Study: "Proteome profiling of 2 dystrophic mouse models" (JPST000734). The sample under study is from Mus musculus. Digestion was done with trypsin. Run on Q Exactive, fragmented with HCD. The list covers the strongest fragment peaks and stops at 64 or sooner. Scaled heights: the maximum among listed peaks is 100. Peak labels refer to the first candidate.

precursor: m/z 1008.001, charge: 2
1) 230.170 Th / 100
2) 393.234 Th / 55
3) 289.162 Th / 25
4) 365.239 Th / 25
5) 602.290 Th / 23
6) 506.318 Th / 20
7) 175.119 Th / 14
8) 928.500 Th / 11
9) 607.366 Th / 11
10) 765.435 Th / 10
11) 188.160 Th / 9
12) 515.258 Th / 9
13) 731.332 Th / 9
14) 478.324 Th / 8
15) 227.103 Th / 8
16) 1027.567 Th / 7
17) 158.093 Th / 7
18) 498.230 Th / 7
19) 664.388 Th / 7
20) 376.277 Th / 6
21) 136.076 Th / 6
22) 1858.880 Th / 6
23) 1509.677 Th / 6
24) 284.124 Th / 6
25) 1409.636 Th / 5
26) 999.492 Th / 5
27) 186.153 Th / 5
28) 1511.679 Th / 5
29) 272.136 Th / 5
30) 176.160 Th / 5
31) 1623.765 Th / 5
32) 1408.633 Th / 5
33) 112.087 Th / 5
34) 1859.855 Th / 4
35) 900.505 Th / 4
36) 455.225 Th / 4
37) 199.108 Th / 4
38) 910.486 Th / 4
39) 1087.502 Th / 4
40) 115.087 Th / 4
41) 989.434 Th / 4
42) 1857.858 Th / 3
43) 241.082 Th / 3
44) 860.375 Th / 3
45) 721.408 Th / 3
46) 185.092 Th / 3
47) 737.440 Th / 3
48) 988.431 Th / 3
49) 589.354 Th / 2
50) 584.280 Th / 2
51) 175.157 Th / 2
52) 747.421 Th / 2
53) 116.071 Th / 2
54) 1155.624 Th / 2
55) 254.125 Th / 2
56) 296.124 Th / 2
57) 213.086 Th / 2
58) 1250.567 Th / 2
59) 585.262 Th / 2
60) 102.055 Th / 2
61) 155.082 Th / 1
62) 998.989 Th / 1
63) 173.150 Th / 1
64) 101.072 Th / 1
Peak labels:
* 175.119 = y1
* 289.162 = y3
* 515.258 = y5
* 602.290 = y6
* 731.332 = y7
* 860.375 = y8
* 988.431 = y9
* 1087.502 = y10
* 1250.567 = y11
* 1408.633 = y13
* 1509.677 = y14
* 393.234 = b1
* 506.318 = b2
* 607.366 = b3
* 664.388 = b4
* 765.435 = b5
* 928.500 = b6
* 1027.567 = b7
* 1155.624 = b8
* 158.093 = y1-NH3
* 272.136 = y3-NH3
* 498.230 = y5-NH3
* 584.280 = y6-H2O
* 585.262 = y6-NH3
* 589.354 = b3-H2O
* 747.421 = b5-H2O
* 910.486 = b6-H2O
* 365.239 = a1
* 478.324 = a2
* 737.440 = a5
* 900.505 = a6
* 998.989 = precursor-H2O 2+
* 999.492 = precursor-NH3 2+
* 185.092 = internal SP
* 199.108 = internal PE-CO
* 227.103 = internal PE
* 284.124 = internal PEG
* 101.072 = immonium Q
* 102.055 = immonium E
* 112.087 = immonium R-NH3
* 136.076 = immonium Y
* 230.170 = tag ion
* 1409.636 = y13 13C
Possible sequences: {"(+229.16)-YLTGTYVQEESPEGGR": "99%"}
Formula: C85[13C]4H136N21[15N]O31
Backbone bonds with an ion: 13 of 15